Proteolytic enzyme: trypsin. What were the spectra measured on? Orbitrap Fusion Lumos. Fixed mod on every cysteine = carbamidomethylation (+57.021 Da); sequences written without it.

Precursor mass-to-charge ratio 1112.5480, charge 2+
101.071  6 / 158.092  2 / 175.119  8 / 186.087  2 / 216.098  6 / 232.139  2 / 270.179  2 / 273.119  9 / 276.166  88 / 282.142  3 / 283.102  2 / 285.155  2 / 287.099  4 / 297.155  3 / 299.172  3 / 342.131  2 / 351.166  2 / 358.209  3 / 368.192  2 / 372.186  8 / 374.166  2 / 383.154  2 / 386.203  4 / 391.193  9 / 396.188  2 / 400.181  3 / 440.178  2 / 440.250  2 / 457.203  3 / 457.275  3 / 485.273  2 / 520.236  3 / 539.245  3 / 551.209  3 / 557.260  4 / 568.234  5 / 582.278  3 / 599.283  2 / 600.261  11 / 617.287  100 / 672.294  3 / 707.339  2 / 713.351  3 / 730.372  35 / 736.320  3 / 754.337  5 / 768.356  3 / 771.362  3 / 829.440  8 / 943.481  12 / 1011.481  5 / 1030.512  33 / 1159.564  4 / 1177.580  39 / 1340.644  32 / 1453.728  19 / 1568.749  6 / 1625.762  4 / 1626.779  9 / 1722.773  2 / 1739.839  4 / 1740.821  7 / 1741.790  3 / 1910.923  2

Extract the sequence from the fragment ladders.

Precursor (2+) at m/z 1112.5480: neutral mass 2223.081 Da.

The y ions, taken from the C-terminus, build up from water plus a proton (19.018):
y1 175.119: +156.101 = R
y2 276.166: +101.047 = T
y3 391.193: +115.027 = D
y4 520.236: +129.043 = E
y5 617.287: +97.051 = P
y6 730.372: +113.085 = L/I
y7 829.440: +99.068 = V
y8 943.481: +114.041 = N
y9 1030.512: +87.031 = S
y10 1177.580: +147.068 = F
y11 1340.644: +163.064 = Y
y12 1453.728: +113.084 = L/I
y13 1568.749: +115.021 = D
Step from the last y ion to MH+: 655.34 = a gap that this step does not resolve

b ladder, starting at 1.007 for a proton, read from the N-terminus:
b ion 372.186: +371.179 = a gap that this step does not resolve
b ion 485.273: +113.087 = L/I
b ion 771.362: +286.089 = a gap that this step does not resolve

The complement of y 1568.749 lies 171.07 from b 485.273: a gap (could be G + N, in either order)

Partial sequence: [gap 371.179]L[gap 171.07]DLYFSNVLPEDTR. L stands for leucine or isoleucine, which have the same mass.

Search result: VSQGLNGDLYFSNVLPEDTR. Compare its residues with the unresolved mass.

- VSQG: calculated 371.180, observed 371.179
- NG: calculated 171.064, observed 171.07
Its calculated mass is 2223.081 Da, and the precursor gives 2223.081.

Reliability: 99%
Fragment ions: [(101.071, "Q immonium"), (158.092, "y1-17"), (175.119, "y1"), (186.087, "QG internal"), (216.098, "SQ internal"), (273.119, "SQG internal"), (276.166, "y2"), (285.155, "GLN internal"), (287.099, "NGD internal"), (297.155, "b3-18"), (299.172, "QGL internal"), (342.131, "PED internal"), (372.186, "b4"), (374.166, "y3-17"), (386.203, "SQGL internal"), (391.193, "y3"), (400.181, "LNGD internal"), (457.275, "a5"), (485.273, "b5"), (520.236, "y4"), (539.245, "DLYF internal"), (599.283, "y5-18"), (600.261, "y5-17"), (617.287, "y5"), (713.351, "y6-17"), (730.372, "y6"), (754.337, "b8-17"), (771.362, "b8"), (829.440, "y7"), (943.481, "y8"), (1030.512, "y9"), (1159.564, "y10-18"), (1177.580, "y10"), (1340.644, "y11"), (1453.728, "y12"), (1568.749, "y13")]